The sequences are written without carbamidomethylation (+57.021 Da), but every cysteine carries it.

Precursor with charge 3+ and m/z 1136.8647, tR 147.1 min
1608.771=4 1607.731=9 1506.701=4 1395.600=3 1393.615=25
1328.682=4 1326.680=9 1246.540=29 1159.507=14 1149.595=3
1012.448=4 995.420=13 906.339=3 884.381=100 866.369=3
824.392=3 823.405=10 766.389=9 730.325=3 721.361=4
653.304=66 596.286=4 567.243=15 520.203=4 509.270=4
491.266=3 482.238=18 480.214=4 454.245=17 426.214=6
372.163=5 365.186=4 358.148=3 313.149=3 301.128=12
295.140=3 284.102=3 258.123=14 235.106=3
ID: QIAWNGLGYEEDPAGSLTLFSFQPGYSDSMK - 90%
Calculated monoisotopic mass: 3407.5656 Da | Bonds covered: 10 of 30 | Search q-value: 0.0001
What each peak is:
y3+ 365.186
y4+ 480.214
y5+ 567.243
y8+ 884.381
y9+ 1012.448
y10+ 1159.507
y11+ 1246.540
y12+ 1393.615
y13+ 1506.701
y14+ 1607.731
y8-H2O+ 866.369
y9-NH3+ 995.420
b4-NH3+ 482.238
b5-NH3+ 596.286
b6-NH3+ 653.304
b7-NH3+ 766.389
b8-NH3+ 823.405
internal FS 235.106
internal AW 258.123
internal WN 301.128
internal PAGS 313.149
internal PGYSD 520.203

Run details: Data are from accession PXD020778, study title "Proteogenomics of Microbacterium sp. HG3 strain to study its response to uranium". The sample derives from Microbacterium sp. Recorded for this sample: strain: HG3. Protein digestion was performed with trypsin. Instrument for these spectra: Q Exactive HF.